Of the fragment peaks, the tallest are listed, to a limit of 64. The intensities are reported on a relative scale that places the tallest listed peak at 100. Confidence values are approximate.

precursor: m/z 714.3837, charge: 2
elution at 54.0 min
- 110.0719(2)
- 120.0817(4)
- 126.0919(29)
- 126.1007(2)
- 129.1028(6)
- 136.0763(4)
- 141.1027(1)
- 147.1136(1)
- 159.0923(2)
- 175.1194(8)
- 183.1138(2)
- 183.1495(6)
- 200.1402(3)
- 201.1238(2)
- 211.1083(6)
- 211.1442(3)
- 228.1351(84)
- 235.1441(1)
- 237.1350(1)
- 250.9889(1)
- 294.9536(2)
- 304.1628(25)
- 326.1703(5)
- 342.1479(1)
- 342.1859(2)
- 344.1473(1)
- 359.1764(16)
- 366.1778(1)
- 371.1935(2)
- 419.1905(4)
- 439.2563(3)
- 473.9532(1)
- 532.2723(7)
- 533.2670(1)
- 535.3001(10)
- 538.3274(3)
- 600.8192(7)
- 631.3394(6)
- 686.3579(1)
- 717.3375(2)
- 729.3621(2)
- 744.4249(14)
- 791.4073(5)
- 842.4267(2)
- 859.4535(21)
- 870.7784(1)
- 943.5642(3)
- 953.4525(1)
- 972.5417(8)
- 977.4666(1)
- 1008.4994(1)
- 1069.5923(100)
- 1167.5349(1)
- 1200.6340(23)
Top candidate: (+42.01)-GKMPIDLVIDER
Chance of being right: 98%
Elemental formula: C62H106N16O20S
Precursor mass error: +2.7 ppm
Bonds covered: 10 of 11
Matched peaks:
y_1: 175.12
y_2: 304.16
y_3: 419.19
y_4: 532.27
y_5: 631.34
y_6: 744.42
y_7: 859.45
y_8: 972.54
y_9: 1069.59
y_9++: 535.30
y_10: 1200.63
y_10++: 600.82
b_2: 228.14
b_3: 359.18
y_7-NH3: 842.43
b_2-NH3: 211.11
b_3-NH3: 342.15
a_2: 200.14
int. PI-CO: 183.15
int. PI: 211.14
int. PID: 326.17
int. MPI: 342.19
int. PIDL: 439.26
int. PIDLV: 538.33

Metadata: Species: Homo sapiens. Protein cleavage by trypsin. Fragmentation was done with HCD.